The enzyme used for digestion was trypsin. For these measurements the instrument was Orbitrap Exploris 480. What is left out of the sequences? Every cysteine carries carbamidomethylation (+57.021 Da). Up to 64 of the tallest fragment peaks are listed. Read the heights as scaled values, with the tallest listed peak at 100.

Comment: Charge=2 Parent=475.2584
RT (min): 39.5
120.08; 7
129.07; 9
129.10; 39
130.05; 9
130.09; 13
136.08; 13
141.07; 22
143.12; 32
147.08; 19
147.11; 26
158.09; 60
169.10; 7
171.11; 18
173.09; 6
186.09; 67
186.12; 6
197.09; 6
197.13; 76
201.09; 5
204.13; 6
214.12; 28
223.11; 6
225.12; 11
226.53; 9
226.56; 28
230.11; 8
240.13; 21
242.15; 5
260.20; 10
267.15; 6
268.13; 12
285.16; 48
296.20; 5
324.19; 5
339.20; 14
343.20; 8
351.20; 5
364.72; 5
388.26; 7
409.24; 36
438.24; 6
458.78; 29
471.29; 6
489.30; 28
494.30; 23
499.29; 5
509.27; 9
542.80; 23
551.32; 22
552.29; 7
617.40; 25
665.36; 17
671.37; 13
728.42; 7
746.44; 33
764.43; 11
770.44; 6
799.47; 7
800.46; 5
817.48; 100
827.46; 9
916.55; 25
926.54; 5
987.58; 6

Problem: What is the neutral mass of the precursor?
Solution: That works out to 948.502 Da: (m/z − 1.00728) × 2.

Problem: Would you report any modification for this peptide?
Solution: No modification to report.

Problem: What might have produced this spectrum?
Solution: NAVLNSFGK [confident, 99%]

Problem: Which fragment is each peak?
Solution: 120.08 imm. F | 129.10 y_1-H2O | 130.09 y_1-NH3 | 147.11 y_1 | 158.09 a_2 | 186.09 b_2 | 186.12 y_2-H2O | 204.13 y_2 | 267.15 b_3-H2O | 268.13 b_3-NH3 | 285.16 b_3 | 351.20 y_3 | 438.24 y_4 | 665.36 y_6 | 764.43 y_7